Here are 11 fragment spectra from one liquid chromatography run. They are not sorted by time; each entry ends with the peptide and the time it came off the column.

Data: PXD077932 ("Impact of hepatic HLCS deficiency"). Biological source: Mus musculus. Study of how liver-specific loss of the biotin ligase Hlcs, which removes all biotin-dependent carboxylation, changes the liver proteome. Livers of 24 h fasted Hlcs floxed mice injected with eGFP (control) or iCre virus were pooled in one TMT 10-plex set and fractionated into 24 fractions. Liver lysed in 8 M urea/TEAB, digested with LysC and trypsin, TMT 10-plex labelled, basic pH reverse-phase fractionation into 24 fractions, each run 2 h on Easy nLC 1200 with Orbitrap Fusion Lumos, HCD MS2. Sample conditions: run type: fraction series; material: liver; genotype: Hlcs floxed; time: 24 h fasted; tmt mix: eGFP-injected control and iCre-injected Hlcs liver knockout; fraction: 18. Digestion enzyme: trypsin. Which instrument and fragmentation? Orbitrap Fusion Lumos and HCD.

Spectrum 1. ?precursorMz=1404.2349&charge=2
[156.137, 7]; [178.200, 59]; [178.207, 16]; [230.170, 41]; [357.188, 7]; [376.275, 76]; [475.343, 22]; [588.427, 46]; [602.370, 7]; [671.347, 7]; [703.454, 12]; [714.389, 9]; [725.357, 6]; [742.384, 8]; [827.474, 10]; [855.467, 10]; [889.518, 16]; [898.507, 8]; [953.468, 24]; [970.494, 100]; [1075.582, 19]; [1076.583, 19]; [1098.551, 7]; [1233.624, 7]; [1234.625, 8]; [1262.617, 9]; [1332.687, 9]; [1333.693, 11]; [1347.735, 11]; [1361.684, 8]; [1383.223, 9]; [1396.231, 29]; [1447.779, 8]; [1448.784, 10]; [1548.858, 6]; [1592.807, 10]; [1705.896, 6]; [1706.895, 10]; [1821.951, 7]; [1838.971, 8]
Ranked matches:
1. RAEISNAIDQYVTGTIGEGEDLVK(+229.16) [99%]
Ion assignments:
| m/z | ion |
|---|---|
| 230.170 | tag ion |
| 357.188 | b3 |
| 376.275 | y1 |
| 475.343 | y2 |
| 588.427 | y3 |
| 671.347 | b6 |
| 703.454 | y4 |
| 714.389 | a7 |
| 725.357 | b7-NH3 |
| 742.384 | b7 |
| 827.474 | a8 |
| 855.467 | b8 |
| 889.518 | y6 |
| 953.468 | b9-NH3 |
| 970.494 | b9 |
| 1075.582 | y8 |
| 1076.583 | y8 M+1 |
| 1098.551 | b10 |
| 1447.779 | y12 |
| 1448.784 | y12 M+1 |
Elution time: 72.5 minutes

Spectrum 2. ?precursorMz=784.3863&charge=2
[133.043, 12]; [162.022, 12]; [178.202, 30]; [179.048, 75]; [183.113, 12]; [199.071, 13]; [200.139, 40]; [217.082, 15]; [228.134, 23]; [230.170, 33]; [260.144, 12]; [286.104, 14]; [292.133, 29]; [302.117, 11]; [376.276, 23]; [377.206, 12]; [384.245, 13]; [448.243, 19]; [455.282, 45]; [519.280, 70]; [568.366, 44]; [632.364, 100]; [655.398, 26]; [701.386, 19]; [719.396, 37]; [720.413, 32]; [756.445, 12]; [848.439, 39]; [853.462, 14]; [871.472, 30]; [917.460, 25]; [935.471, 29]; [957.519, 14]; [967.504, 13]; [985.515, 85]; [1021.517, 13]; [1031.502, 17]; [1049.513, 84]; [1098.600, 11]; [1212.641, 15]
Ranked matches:
1. (+229.16)-M(+15.99)AAISESNINLC(+57.02) [99%]
Ion assignments:
| m/z | ion |
|---|---|
| 133.043 | immonium C(cam) |
| 179.048 | y1 |
| 199.071 | int(SE-H2O) |
| 200.139 | int(NI-CO) |
| 217.082 | int(SE) |
| 228.134 | int(NI) |
| 230.170 | tag ion |
| 292.133 | y2 |
| 377.206 | b1 |
| 384.245 | b2-CH4SO |
| 448.243 | b2 |
| 455.282 | b3-CH4SO |
| 519.280 | b3 |
| 568.366 | b4-CH4SO |
| 632.364 | b4 |
| 655.398 | b5-CH4SO |
| 701.386 | b5-H2O |
| 719.396 | b5 |
| 848.439 | b6 |
| 871.472 | b7-CH4SO |
| 917.460 | b7-H2O |
| 935.471 | b7 |
| 985.515 | b8-CH4SO |
| 1021.517 | a8 |
| 1031.502 | b8-H2O |
| 1049.513 | b8 |
| 1098.600 | b9-CH4SO |
| 1212.641 | b10-CH4SO |
Elution time: 55.5 minutes

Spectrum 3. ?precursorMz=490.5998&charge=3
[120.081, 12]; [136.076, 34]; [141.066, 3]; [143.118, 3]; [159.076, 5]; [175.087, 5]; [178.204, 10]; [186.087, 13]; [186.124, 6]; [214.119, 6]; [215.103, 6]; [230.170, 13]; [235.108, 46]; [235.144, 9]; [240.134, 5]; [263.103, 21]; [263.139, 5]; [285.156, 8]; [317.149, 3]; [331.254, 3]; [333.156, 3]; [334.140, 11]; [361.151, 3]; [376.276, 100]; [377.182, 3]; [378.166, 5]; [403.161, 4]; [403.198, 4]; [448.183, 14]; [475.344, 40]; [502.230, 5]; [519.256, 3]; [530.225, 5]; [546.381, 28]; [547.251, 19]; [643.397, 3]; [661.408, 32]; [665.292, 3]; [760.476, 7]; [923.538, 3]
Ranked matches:
1. DFANVYVDAVK(+229.16) [99%]
Ion assignments:
| m/z | ion |
|---|---|
| 120.081 | immonium F |
| 136.076 | immonium Y |
| 186.087 | int(AN) |
| 186.124 | int(NV-CO) |
| 214.119 | int(NV) |
| 215.103 | int(VD) |
| 230.170 | tag ion |
| 235.108 | a2 |
| 235.144 | int(VY-CO) |
| 263.103 | b2 |
| 263.139 | int(VY) |
| 285.156 | int(ANV) |
| 333.156 | int(FAN) |
| 334.140 | b3 |
| 376.276 | y1 |
| 377.182 | int(NVY) |
| 378.166 | int(YVD) |
| 448.183 | b4 |
| 475.344 | y2 |
| 519.256 | a5 |
| 530.225 | b5-NH3 |
| 546.381 | y3 |
| 547.251 | b5 |
| 643.397 | y4-H2O |
| 661.408 | y4 |
| 760.476 | y5 |
| 923.538 | y6 |
Elution time: 61.7 minutes

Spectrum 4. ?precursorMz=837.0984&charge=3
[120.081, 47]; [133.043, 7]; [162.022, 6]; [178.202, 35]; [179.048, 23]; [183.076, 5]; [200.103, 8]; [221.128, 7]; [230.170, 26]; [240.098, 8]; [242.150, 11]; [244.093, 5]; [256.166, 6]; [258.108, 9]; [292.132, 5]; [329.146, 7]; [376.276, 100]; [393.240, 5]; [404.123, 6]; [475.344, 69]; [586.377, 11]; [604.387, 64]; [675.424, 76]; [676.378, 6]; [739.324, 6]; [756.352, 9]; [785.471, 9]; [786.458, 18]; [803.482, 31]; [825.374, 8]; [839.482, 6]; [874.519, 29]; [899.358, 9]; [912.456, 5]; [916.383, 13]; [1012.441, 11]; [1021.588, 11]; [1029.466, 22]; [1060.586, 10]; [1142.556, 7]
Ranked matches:
1. AALQENEC(+57.02)LLASSTFAQAEVK(+229.16) [99%]
Ion assignments:
| m/z | ion |
|---|---|
| 120.081 | immonium F |
| 133.043 | immonium C(cam) |
| 200.103 | int(AQ) |
| 230.170 | tag ion |
| 240.098 | int(QE-H2O) |
| 242.150 | int(LQ) |
| 244.093 | int(EN) |
| 256.166 | b3 |
| 258.108 | int(QE) |
| 329.146 | int(QAE) |
| 376.276 | y1 |
| 393.240 | y5-H2O++ |
| 404.123 | int(NEC(+57.02)) |
| 475.344 | y2 |
| 586.377 | y3-H2O |
| 604.387 | y3 |
| 675.424 | y4 |
| 739.324 | b7-NH3 |
| 756.352 | b7 |
| 785.471 | y5-H2O |
| 786.458 | y5-NH3 |
| 803.482 | y5 |
| 874.519 | y6 |
| 899.358 | b8-NH3 |
| 916.383 | b8 |
| 1012.441 | b9-NH3 |
| 1021.588 | y7 |
| 1029.466 | b9 |
| 1142.556 | b10 |
Elution time: 63.3 minutes

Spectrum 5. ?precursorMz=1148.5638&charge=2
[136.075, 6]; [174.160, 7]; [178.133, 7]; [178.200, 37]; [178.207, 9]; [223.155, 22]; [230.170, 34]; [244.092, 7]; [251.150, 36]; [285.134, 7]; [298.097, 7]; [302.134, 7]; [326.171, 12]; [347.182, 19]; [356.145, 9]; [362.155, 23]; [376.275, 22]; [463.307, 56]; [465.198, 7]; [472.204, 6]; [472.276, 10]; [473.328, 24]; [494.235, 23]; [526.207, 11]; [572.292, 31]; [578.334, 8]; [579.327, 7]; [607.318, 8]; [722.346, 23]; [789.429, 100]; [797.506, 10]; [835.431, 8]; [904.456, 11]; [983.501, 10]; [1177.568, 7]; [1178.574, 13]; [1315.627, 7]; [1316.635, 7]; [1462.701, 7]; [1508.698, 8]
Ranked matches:
1. HLNEIDLFHC(+57.02)IDPNDSK(+229.16) [99%]
Ion assignments:
| m/z | ion |
|---|---|
| 223.155 | a2 |
| 230.170 | tag ion |
| 244.092 | int(NE) |
| 251.150 | b2 |
| 285.134 | int(FH) |
| 298.097 | int(HC(+57.02)) |
| 326.171 | int(IDP) |
| 347.182 | b3-H2O |
| 376.275 | y1 |
| 463.307 | y2 |
| 472.204 | int(NEID) |
| 494.235 | b4 |
| 526.207 | int(HC(+57.02)ID) |
| 578.334 | y3 |
| 579.327 | a5 |
| 607.318 | b5 |
| 722.346 | b6 |
| 789.429 | y5 |
| 835.431 | b7 |
| 904.456 | y6 |
| 1177.568 | y8 |
Elution time: 61.9 minutes

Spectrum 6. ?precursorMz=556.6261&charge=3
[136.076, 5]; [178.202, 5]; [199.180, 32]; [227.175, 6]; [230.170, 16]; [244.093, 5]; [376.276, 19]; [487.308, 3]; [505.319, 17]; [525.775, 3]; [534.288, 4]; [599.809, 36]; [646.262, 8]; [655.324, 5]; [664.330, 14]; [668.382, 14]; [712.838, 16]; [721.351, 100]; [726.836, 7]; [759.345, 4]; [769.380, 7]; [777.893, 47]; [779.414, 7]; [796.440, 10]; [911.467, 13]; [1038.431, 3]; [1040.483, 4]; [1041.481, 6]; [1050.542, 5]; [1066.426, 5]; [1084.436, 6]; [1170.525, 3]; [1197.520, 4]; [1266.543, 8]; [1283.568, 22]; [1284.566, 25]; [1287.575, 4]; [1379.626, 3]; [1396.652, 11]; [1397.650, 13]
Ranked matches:
1. ILNEMRDQYEK(+229.16) [99%]
Ion assignments:
| m/z | ion |
|---|---|
| 136.076 | immonium Y |
| 199.180 | a2 |
| 227.175 | b2 |
| 230.170 | tag ion |
| 244.093 | int(NE) |
| 376.276 | y1 |
| 487.308 | y2-H2O |
| 505.319 | y2 |
| 525.775 | y6-NH3++ |
| 534.288 | y6++ |
| 599.809 | y7++ |
| 655.324 | y8-H2O++ |
| 664.330 | y8++ |
| 668.382 | y3 |
| 712.838 | y9-NH3++ |
| 721.351 | y9++ |
| 769.380 | y10-NH3++ |
| 777.893 | y10++ |
| 779.414 | y4-NH3 |
| 796.440 | y4 |
| 911.467 | y5 |
| 1050.542 | y6-NH3 |
Elution time: 39.7 minutes

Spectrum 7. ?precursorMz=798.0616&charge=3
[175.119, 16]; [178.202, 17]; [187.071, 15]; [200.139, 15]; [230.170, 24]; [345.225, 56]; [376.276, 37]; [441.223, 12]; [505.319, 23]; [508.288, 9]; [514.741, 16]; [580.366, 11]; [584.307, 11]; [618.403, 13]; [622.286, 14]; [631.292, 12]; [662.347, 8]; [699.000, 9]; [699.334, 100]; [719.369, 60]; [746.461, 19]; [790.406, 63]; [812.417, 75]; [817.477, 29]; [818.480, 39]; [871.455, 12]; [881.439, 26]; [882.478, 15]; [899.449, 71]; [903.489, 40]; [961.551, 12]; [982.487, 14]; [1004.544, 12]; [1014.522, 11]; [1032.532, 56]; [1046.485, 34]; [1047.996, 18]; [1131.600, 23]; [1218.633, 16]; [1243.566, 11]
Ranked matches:
1. (+229.16)-PPC(+57.02)DLSM(+15.99)QSVEIAGTTDGIR [99%]
Ion assignments:
| m/z | ion |
|---|---|
| 175.119 | y1 |
| 230.170 | tag ion |
| 345.225 | y3 |
| 584.307 | b3 |
| 662.347 | y6 |
| 699.334 | b4 |
| 719.369 | y7 |
| 790.406 | y8 |
| 812.417 | b5 |
| 871.455 | a6 |
| 881.439 | b6-H2O |
| 899.449 | b6 |
| 903.489 | y9 |
| 982.487 | b7-CH4SO |
| 1014.522 | y10-H2O |
| 1032.532 | y10 |
| 1046.485 | b7 |
| 1131.600 | y11 |
| 1218.633 | y12 |
| 1243.566 | b9-H2O |
Elution time: 57.8 minutes

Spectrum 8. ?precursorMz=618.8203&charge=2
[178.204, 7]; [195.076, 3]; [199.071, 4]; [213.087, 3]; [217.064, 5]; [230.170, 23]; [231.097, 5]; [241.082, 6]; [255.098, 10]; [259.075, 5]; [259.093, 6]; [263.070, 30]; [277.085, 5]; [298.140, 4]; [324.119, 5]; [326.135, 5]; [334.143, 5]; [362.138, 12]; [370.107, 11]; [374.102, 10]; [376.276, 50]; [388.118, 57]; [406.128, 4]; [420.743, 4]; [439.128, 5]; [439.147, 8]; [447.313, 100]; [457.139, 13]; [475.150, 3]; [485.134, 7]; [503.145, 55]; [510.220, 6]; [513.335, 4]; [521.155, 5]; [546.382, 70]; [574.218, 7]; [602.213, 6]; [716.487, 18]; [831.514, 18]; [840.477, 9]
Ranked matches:
1. EEM(+15.99)DVAVAK(+229.16) [99%]
Ion assignments:
| m/z | ion |
|---|---|
| 230.170 | tag ion |
| 231.097 | a2 |
| 241.082 | b2-H2O |
| 259.075 | int(EM(+15.99)-H2O) |
| 259.093 | b2 |
| 263.070 | int(M(+15.99)D) |
| 277.085 | int(EM(+15.99)) |
| 362.138 | int(M(+15.99)DV) |
| 376.276 | y1 |
| 388.118 | b3-H2O |
| 406.128 | b3 |
| 447.313 | y2 |
| 503.145 | b4-H2O |
| 521.155 | b4 |
| 546.382 | y3 |
| 602.213 | b5-H2O |
| 716.487 | y5 |
| 831.514 | y6 |
Elution time: 27.9 minutes

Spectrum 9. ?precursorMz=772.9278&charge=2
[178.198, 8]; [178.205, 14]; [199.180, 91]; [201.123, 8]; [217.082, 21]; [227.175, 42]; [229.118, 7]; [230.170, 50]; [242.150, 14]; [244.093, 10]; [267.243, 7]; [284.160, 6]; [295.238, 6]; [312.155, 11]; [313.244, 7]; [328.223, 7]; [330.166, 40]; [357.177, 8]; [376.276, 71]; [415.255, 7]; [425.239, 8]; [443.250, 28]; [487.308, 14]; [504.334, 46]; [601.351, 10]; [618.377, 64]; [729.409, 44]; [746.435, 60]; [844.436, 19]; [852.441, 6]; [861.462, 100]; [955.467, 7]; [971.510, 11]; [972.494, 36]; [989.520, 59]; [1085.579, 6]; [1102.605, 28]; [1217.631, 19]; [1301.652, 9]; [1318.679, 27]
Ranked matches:
1. LITDLQDQNQK(+229.16) [99%]
Ion assignments:
| m/z | ion |
|---|---|
| 199.180 | a2 |
| 201.123 | int(DL-CO) |
| 217.082 | int(TD) |
| 227.175 | b2 |
| 229.118 | int(DL) |
| 230.170 | tag ion |
| 242.150 | int(LQ) |
| 244.093 | int(QD) |
| 312.155 | int(ITD-H2O) |
| 328.223 | b3 |
| 330.166 | int(ITD) |
| 357.177 | int(DLQ) |
| 376.276 | y1 |
| 415.255 | a4 |
| 425.239 | b4-H2O |
| 443.250 | b4 |
| 487.308 | y2-NH3 |
| 504.334 | y2 |
| 601.351 | y3-NH3 |
| 618.377 | y3 |
| 729.409 | y4-NH3 |
| 746.435 | y4 |
| 844.436 | y5-NH3 |
| 861.462 | y5 |
| 971.510 | y6-H2O |
| 972.494 | y6-NH3 |
| 989.520 | y6 |
| 1085.579 | y7-NH3 |
| 1102.605 | y7 |
| 1217.631 | y8 |
| 1301.652 | y9-NH3 |
| 1318.679 | y9 |
Elution time: 41.3 minutes

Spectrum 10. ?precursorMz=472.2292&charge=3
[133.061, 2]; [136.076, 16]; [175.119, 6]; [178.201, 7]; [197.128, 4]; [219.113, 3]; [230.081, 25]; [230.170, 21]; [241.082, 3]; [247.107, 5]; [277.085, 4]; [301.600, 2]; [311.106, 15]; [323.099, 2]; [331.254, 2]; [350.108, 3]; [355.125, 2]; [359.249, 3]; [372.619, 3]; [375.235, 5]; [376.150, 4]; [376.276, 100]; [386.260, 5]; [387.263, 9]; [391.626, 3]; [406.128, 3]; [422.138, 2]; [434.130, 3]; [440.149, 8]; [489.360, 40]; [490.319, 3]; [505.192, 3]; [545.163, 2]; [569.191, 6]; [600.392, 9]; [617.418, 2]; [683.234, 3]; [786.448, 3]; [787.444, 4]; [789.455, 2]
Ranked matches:
1. YM(+15.99)EENDQLK(+229.16) [99%]
Ion assignments:
| m/z | ion |
|---|---|
| 136.076 | immonium Y |
| 230.170 | tag ion |
| 247.107 | b2-CH4SO |
| 277.085 | int(M(+15.99)E) |
| 311.106 | b2 |
| 359.249 | y1-NH3 |
| 376.150 | b3-CH4SO |
| 376.276 | y1 |
| 406.128 | int(M(+15.99)EE) |
| 422.138 | b3-H2O |
| 440.149 | b3 |
| 489.360 | y2 |
| 505.192 | b4-CH4SO |
| 569.191 | b4 |
| 600.392 | y3-NH3 |
| 617.418 | y3 |
| 683.234 | b5 |
Elution time: 28.6 minutes

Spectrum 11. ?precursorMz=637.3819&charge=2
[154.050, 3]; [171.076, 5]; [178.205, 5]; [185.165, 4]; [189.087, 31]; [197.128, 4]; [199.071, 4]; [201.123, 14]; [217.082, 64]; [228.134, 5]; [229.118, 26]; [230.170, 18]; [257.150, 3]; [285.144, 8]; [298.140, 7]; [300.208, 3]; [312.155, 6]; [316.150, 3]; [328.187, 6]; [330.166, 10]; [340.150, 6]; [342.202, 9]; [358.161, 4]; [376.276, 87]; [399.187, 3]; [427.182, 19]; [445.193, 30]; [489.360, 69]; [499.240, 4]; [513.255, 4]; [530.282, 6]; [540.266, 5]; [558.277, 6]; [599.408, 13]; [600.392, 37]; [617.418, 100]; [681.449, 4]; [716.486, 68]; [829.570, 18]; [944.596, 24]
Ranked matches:
1. SEIDLVQIK(+229.16) [99%]
Ion assignments:
| m/z | ion |
|---|---|
| 189.087 | a2 |
| 199.071 | b2-H2O |
| 201.123 | int(ID-CO) |
| 217.082 | b2 |
| 228.134 | int(VQ) |
| 229.118 | int(ID) |
| 230.170 | tag ion |
| 312.155 | b3-H2O |
| 328.187 | int(DLV) |
| 330.166 | b3 |
| 340.150 | int(EID-H2O) |
| 342.202 | int(IDL) |
| 358.161 | int(EID) |
| 376.276 | y1 |
| 427.182 | b4-H2O |
| 445.193 | b4 |
| 489.360 | y2 |
| 530.282 | a5 |
| 540.266 | b5-H2O |
| 558.277 | b5 |
| 599.408 | y3-H2O |
| 600.392 | y3-NH3 |
| 617.418 | y3 |
| 716.486 | y4 |
| 829.570 | y5 |
| 944.596 | y6 |
Elution time: 58.2 minutes